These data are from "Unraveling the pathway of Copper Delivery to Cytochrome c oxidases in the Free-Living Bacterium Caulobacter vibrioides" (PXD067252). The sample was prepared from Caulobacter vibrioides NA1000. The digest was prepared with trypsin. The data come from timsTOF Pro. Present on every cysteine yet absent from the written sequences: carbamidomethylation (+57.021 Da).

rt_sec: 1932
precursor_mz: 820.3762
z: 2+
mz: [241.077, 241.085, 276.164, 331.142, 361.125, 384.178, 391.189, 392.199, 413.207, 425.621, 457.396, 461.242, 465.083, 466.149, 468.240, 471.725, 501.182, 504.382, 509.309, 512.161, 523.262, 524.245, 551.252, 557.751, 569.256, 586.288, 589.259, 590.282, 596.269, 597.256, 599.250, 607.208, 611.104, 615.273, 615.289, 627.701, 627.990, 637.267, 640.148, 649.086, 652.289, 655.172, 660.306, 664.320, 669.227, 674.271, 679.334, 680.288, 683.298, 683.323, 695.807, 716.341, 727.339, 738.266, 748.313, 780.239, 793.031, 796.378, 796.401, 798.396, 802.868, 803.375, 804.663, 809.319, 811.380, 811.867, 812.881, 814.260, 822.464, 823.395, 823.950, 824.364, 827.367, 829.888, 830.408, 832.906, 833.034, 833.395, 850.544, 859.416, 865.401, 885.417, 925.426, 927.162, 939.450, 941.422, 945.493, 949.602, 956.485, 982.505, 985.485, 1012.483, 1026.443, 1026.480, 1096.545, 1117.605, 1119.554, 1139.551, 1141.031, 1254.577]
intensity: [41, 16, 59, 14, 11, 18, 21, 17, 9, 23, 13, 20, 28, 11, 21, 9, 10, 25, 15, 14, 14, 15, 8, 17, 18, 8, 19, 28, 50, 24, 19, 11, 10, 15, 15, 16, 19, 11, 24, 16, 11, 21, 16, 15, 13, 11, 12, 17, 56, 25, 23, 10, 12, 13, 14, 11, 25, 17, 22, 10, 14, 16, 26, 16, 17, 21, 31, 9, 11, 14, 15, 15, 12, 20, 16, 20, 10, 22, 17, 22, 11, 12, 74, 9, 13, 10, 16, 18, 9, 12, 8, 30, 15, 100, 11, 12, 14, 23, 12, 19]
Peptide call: EEGANLTEIYEN[+0.9840]TR
Assignment confidence: 99%
Modifications: deamidation on N12 | Precursor error: +0.3 ppm | Intensity explained: 27% | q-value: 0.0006 | Order not fixed by the main ion series: E1-N5, Y10-E11, T13-R14
Marked peaks: 276.16 [y2], 391.19 [y3], 683.30 [y5], 796.38 [y6], 925.43 [y7], 1026.48 [y8], 1139.55 [y9], 501.18 [b5], 241.09 [b2-H2O], 596.27 [b6-H2O], 597.26 [b6-NH3], 939.45 [b9-H2O], 811.38 [precursor-H2O 2+], 811.87 [precursor-NH3 2+]